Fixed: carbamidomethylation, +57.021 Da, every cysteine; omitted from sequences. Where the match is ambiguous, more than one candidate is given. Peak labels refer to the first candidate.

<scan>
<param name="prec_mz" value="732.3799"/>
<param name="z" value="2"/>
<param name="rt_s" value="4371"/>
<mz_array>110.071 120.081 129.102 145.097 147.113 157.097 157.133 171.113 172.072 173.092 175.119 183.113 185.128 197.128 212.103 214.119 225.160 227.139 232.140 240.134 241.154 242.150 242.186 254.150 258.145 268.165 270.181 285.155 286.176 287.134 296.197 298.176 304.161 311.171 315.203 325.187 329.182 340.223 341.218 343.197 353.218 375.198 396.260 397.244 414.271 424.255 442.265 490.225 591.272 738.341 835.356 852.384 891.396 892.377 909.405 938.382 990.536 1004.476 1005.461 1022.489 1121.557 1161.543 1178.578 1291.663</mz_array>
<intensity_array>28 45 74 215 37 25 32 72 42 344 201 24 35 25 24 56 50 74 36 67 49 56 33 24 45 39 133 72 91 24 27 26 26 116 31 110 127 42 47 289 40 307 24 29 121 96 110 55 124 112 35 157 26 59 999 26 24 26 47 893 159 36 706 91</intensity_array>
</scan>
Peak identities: 909.41 (y8), 1022.49 (y9), 1178.58 (y11), 173.09 (b2), 375.20 (y3), 343.20 (b4), 145.10 (a2), 175.12 (y1), 1121.56 (y10), 852.38 (y7), 270.18 (int IGV), 591.27 (y5), 414.27 (a5), 738.34 (y6), 442.27 (b5), 325.19 (b4-H2O), 424.26 (b5-H2O), 1291.66 (y12), 286.18 (b3), 129.10 (int GV-CO), 285.16 (int IGN), 171.11 (int IG), 892.38 (y8-NH3), 242.15 (int AIG), 490.23 (y4), 1005.46 (y9-NH3), 341.22 (int AIGV), 120.08 (imm F), 172.07 (int GN), 268.17 (b3-H2O), 1161.54 (y11-NH3), 835.36 (y7-NH3), 185.13 (int AI), 157.13 (int AI-CO), 315.20 (a4), 891.40 (y8-H2O), 1004.48 (y9-H2O), 304.16 (y2), 157.10 (int GV), 287.13 (y2-NH3)
Suggested sequence: TAIGVIGNFTDAER
Posterior probability: 99%
Molecular formula: C63H102N18O22
Bonds covered: 12 of 13
Order not shown by the fragments: T1-A2

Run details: In terms of species, the sample is from Homo sapiens. Experimental condition: clinical group: histologically normal; time: fetal; material: placenta; extract: basic reversed-phase peptide fractionation; method: basic reversed-phase fractionation, LTQ Orbitrap Elite; fraction: 23. Dissociation method: HCD.